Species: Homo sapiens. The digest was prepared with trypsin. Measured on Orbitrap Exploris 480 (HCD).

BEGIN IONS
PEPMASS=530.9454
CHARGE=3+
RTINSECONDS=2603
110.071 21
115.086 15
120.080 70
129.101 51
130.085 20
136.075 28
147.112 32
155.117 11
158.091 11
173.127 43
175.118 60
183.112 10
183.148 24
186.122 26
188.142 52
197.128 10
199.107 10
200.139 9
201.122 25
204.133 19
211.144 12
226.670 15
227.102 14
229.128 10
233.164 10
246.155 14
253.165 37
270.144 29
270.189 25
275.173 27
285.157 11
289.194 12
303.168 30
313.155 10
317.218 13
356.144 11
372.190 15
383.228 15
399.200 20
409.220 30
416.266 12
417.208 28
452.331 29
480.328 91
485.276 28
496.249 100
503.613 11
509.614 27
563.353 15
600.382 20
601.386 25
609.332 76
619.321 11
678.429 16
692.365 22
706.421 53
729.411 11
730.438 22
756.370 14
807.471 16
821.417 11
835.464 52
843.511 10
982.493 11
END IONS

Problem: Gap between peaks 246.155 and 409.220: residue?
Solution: Difference 163.065, in line with tyrosine (Y) (residue mass 163.063).

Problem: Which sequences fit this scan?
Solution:
- IRPLPEEM[+15.9949]LSYAR - secure

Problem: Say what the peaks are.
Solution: 175.12: y1 +R; 246.16: y2 +A; 409.22: y3 +Y; 496.25: y4 +S; 609.33: y5 +L; 756.37: y6 +M[+15.9949]; 270.19: b2 +IR; 480.33: b4 +PL; 289.19: b5^2+ +P; 706.42: b6 +E; 835.46: b7 +E; 982.49: b8 +M[+15.9949]; 158.09: y1-NH3; 229.13: y2-NH3; 692.37: y6-CH4SO; 821.42: y7-CH4SO; 253.17: b2-NH3; 452.33: a4; 678.43: a6; 807.47: a7; 509.61: p-CH4SO^3+; 356.14: int. PEE; 136.08: imm. Y

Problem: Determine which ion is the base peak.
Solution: That peak, m/z 496.249, is y4: the last 4 residues (SYAR), charge 1+.

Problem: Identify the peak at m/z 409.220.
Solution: The peak at m/z 409.220 is assigned to y3, which represents the last 3 residues (YAR), charge 1+.